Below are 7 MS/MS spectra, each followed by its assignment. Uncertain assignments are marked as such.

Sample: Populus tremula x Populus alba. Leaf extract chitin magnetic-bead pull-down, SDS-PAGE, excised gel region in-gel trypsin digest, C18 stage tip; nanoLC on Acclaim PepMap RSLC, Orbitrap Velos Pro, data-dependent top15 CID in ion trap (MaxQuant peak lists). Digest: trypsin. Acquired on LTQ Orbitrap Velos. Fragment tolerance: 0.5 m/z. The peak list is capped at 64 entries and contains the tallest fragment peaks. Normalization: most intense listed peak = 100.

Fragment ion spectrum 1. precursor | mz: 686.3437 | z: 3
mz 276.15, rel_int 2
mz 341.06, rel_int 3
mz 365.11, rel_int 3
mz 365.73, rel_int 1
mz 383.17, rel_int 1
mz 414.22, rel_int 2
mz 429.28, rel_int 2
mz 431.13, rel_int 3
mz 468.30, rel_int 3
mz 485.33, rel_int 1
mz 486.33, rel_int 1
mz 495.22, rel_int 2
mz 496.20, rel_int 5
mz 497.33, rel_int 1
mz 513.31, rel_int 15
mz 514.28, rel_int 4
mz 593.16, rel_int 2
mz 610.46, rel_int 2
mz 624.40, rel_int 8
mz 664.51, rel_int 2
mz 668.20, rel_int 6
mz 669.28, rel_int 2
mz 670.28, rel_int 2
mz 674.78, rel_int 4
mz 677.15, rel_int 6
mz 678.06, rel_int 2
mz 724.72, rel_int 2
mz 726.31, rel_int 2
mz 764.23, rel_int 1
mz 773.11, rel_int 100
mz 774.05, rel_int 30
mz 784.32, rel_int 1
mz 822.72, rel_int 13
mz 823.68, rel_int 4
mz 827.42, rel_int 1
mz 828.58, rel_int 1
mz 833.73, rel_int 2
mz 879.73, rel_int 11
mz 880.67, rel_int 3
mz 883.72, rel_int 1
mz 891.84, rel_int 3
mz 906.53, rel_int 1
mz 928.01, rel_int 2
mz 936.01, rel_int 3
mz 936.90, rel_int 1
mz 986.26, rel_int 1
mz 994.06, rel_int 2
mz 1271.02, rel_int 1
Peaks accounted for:
668.20	y_11^2
724.72	y_12^2
773.11	y_13^2
822.72	y_14^2
879.73	y_15^2
936.01	y_16^2
624.40	y_16^3
414.22	b_4
513.31	b_5
891.84	b_16^2
496.20	b_5-17
497.33	b_5-17+i
514.28	b_5+i
Interpretation: ADLNVPLDENQKITDDTR 99%
Modified residues: none
Intensity explained: 64%

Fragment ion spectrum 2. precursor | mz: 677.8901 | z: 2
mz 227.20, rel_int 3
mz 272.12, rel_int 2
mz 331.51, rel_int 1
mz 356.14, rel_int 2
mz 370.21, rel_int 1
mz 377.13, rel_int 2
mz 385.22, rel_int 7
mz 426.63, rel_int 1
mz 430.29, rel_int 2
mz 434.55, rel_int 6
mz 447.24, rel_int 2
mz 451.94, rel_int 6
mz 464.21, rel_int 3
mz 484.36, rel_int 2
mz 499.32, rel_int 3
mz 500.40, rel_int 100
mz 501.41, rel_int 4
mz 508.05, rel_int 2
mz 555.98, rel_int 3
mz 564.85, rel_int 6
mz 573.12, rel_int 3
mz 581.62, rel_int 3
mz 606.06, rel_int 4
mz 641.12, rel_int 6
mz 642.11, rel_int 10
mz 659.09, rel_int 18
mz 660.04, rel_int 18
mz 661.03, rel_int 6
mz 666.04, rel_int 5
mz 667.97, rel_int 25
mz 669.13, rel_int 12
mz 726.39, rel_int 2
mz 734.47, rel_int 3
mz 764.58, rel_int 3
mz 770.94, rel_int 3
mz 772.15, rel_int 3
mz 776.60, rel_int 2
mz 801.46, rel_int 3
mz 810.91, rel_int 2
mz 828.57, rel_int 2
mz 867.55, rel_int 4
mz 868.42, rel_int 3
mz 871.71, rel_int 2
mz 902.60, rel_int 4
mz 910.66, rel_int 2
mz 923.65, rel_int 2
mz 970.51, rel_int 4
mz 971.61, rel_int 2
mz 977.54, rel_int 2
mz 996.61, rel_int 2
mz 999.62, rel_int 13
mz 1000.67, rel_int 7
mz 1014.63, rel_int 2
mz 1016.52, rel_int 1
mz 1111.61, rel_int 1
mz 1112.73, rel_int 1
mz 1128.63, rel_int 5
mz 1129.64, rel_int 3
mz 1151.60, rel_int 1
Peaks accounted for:
385.22	y_3
484.36	y_4
734.47	y_6
902.60	y_8
451.94	y_8^2
999.62	y_9
500.40	y_9^2
1128.63	y_10
564.85	y_10^2
227.20	b_2
356.14	b_3
970.51	b_9
971.61	b_9+i
1000.67	y_9+i
1129.64	y_10+i
Interpretation: ILEPPASYVPIR 95%
Modified residues: none
Intensity explained: 47%

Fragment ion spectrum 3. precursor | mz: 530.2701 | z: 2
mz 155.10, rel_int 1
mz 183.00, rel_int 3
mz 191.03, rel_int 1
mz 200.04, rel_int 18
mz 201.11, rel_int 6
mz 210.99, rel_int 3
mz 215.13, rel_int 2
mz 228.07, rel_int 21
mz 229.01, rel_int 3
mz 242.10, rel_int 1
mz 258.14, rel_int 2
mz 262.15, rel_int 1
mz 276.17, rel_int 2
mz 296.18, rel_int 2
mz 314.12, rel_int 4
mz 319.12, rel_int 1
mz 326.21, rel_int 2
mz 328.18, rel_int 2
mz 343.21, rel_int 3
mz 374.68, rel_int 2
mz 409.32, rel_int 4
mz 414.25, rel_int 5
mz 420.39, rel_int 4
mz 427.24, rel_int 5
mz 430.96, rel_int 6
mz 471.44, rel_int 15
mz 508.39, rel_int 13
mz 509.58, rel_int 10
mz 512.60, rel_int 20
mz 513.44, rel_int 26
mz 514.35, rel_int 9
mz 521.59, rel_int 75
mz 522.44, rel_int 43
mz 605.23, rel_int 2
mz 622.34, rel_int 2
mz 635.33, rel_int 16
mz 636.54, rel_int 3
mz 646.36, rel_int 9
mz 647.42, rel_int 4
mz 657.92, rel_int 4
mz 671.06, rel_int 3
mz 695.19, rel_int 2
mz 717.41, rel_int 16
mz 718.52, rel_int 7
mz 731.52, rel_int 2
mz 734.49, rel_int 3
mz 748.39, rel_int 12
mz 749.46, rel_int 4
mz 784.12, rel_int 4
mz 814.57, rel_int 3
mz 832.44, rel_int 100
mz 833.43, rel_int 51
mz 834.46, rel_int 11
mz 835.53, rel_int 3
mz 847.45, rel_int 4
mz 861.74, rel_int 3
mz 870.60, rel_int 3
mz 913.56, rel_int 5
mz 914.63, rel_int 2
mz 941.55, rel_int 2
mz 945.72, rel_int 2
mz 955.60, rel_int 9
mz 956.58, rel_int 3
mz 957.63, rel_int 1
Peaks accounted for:
276.17	y_2
646.36	y_5
717.41	y_6
832.44	y_7
228.07	b_2
343.21	b_3
414.25	b_4
913.56	b_8
814.57	y_7-18
200.04	a_2
521.59	precursor-18^2
647.42	y_5+i
718.52	y_6+i
833.43	y_7+i
914.63	b_8+i
Interpretation: NLDAQELEK 95%
Modified residues: none
Intensity explained: 53%

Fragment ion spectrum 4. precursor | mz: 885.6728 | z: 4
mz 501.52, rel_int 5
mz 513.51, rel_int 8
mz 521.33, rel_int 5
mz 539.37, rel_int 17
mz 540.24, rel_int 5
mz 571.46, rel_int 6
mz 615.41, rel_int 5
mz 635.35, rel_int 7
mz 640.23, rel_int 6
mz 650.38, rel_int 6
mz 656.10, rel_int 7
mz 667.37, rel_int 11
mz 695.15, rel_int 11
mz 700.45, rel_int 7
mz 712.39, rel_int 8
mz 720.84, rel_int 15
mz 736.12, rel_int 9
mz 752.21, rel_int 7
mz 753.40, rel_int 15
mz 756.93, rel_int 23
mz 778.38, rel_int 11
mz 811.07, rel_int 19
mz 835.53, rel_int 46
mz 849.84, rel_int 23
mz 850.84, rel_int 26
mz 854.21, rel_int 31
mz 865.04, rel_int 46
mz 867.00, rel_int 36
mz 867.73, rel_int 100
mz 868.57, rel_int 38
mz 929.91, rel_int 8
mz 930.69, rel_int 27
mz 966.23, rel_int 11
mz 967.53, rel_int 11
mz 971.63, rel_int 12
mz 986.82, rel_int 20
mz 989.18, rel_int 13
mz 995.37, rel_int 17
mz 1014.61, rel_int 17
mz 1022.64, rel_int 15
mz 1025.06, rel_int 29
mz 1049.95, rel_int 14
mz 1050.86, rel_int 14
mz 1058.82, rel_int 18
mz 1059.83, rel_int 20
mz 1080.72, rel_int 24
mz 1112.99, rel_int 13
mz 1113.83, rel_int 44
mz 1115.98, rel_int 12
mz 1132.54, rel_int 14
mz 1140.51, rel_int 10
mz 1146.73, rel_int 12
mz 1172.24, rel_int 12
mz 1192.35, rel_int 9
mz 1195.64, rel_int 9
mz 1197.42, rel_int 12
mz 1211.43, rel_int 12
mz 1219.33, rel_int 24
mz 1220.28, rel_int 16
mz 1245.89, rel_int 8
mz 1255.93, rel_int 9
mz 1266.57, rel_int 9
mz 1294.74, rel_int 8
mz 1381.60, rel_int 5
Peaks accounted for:
989.18	y_18^2
1172.24	y_21^2
1381.60	y_24^2
1197.42	b_10
850.84	b_14^2
571.46	y_5-18
854.21	y_16-18^2
Interpretation: SPRTAEHMTWHQTHDVVDGVMVHPSDGKAWK 40%

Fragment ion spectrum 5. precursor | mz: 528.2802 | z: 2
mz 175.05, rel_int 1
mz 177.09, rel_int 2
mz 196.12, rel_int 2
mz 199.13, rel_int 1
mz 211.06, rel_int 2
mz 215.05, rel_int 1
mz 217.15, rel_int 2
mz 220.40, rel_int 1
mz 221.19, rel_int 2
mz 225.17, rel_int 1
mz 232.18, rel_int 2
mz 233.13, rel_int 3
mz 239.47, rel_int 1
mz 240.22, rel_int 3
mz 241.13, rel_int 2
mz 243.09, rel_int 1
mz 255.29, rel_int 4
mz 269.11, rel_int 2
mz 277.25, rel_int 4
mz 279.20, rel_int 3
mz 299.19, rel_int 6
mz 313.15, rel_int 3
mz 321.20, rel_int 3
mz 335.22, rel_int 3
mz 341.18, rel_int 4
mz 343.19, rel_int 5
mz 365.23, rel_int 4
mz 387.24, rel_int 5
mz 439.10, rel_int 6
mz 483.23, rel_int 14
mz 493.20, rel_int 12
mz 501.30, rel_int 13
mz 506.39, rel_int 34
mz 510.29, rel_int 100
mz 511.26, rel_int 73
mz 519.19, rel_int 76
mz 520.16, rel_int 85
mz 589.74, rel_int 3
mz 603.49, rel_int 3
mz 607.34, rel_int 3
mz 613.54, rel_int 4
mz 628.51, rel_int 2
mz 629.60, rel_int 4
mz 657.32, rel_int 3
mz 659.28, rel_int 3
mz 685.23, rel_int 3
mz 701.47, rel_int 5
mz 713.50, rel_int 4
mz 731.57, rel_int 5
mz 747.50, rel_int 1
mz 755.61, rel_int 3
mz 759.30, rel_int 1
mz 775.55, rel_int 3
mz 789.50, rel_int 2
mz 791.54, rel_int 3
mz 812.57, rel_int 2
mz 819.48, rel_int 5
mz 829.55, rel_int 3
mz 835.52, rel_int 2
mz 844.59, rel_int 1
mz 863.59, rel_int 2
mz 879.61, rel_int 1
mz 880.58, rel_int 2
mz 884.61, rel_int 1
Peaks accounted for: none
Interpretation: no reliable match

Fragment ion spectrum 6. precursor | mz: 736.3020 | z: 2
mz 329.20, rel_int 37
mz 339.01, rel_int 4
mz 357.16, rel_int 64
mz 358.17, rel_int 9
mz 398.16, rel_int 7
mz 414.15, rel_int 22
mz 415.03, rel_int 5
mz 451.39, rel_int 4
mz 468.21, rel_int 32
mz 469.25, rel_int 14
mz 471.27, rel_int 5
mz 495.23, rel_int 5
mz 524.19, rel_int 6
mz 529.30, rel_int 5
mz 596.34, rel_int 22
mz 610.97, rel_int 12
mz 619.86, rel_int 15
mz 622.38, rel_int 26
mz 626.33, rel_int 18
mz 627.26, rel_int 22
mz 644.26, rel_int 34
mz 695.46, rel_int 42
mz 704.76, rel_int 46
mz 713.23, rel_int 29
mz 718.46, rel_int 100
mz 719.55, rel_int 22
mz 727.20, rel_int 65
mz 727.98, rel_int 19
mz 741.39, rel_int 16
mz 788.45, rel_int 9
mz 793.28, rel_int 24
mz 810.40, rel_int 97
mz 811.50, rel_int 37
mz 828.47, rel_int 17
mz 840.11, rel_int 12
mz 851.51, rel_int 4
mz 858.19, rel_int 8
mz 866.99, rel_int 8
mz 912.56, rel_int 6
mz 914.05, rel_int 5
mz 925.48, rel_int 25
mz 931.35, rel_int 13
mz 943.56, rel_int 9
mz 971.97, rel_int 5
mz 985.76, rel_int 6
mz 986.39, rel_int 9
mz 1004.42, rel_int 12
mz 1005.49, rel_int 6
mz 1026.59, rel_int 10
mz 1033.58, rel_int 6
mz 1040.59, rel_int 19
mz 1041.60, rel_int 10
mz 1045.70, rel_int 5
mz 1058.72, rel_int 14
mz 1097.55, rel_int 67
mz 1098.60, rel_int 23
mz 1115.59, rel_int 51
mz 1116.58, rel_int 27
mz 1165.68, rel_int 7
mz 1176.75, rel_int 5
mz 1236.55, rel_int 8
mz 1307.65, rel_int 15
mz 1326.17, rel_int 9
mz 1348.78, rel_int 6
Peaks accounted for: none
Interpretation: unassigned

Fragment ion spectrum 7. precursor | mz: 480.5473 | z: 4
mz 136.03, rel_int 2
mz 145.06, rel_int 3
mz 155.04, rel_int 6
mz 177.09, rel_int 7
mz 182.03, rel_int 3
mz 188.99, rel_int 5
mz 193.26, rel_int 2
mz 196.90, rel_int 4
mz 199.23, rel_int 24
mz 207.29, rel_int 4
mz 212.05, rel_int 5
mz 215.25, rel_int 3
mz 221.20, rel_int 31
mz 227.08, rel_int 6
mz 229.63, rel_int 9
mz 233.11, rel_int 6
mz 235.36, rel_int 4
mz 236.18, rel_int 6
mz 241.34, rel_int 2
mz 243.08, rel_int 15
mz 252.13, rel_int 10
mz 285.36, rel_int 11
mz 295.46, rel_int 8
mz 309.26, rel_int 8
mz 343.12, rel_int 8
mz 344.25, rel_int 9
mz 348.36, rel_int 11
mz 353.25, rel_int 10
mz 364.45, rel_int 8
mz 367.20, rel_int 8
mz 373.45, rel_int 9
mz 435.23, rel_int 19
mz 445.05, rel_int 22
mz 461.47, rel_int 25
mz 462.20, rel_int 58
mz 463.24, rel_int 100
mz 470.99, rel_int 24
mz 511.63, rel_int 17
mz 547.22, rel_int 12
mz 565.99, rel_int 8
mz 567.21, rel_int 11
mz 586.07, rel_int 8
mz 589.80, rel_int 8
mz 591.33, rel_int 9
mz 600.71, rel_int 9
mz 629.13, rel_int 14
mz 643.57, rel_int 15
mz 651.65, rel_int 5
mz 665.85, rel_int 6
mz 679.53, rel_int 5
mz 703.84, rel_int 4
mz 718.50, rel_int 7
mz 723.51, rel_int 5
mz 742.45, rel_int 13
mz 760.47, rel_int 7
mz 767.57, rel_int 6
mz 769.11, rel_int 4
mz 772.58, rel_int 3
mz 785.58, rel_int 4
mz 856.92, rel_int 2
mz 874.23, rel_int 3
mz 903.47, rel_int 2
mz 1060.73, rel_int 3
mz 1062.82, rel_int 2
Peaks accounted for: none
Interpretation: no reliable match